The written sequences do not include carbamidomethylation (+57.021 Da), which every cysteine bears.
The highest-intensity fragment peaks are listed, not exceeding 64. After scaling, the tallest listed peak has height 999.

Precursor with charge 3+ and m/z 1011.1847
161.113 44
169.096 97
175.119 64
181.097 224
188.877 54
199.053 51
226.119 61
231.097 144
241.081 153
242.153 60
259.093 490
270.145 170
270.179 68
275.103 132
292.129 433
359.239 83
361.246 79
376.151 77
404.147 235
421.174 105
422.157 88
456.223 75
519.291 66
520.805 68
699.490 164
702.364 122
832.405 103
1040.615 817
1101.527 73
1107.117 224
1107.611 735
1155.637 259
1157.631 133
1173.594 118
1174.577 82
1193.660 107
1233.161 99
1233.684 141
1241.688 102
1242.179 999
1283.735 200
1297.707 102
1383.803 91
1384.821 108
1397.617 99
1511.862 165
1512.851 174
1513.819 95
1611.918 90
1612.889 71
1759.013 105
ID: EEYQPATPGLGMFVEVKDPEDKVILAR
Est. probability: 90%
Also possible: none close
Modifications: none; Elemental formula: C136H215N33O43S; Theoretical neutral mass: 3030.5372 Da; Mass error: -1.6 ppm; Cleavages seen: 12 of 26; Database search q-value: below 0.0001; Protein: Transmembrane emp24 domain-containing protein 9 (TMED9, Q9BVK6); Location: 74-100; Species: Homo sapiens; Neutral mass: 3030.532 Da
Explained peaks: 175.119 is y1, 359.239 is y3, 699.490 is y6, 1040.615 is y9, 520.805 is y9++, 1155.637 is y10, 1283.735 is y11, 1511.862 is y13, 1107.117 is y20++, 1157.631 is y21++, 1241.688 is y23++, 259.093 is b2, 422.157 is b3, 1233.161 is y23-NH3++, 241.081 is b2-H2O, 404.147 is b3-H2O, 231.097 is a2, 169.096 is int. PA, 226.119 is int. QP, 270.145 is int. PAT, 292.129 is int. YQ, 421.174 is int. EYQ

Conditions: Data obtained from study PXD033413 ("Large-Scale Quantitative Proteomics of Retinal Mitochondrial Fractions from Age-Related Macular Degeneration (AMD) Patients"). Derived from Homo sapiens. Recorded for this sample: material: retinal pigment epithelium, organelle-enriched fraction; clinical group: early AMD (Minnesota Grading System stage 2). Protein digestion was performed with trypsin. Analysis was carried out on Orbitrap Fusion Lumos.